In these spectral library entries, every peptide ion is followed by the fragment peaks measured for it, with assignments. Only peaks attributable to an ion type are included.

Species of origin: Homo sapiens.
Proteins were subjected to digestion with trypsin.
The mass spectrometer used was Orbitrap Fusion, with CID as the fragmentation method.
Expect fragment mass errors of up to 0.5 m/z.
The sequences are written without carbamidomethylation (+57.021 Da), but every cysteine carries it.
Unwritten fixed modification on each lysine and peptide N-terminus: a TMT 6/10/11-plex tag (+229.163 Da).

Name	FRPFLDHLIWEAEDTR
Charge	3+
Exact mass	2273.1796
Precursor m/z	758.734
|| m/z || Relative || label ||
|| 276.1 || 21 || y(2) ||
|| 503.2 || 55 || b(6)^2 or y(4)-NH3 ||
|| 571.9 || 12 || b(7)^2 ||
|| 591.2 || 5 || y(5) ||
|| 628.3 || 14 || b(8)^2 ||
|| 685.1 || 25 || b(9)^2 ||
|| 720.4 || 6 || y(6) ||
|| 778.1 || 6 || b(10)^2 ||
|| 842.6 || 11 || b(11)^2 ||
|| 878.1 || 6 || b(12)^2 ||
|| 906.3 || 13 || y(7) ||
|| 907.3 || 7 || y(7)+i ||
|| 942.7 || 5 || b(13)^2 ||
|| 991.4 || 9 || b(14)-NH3^2 or b(14)-H2O^2 ||
|| 1000.3 || 100 || b(14)^2 ||
|| 1005.4 || 6 || b(6) ||
|| 1019.5 || 8 || y(8) ||
|| 1020.4 || 6 || y(8)+i ||
|| 1269.6 || 22 || y(10) ||
|| 1270.6 || 17 || y(10)+i ||
Reliability: 99%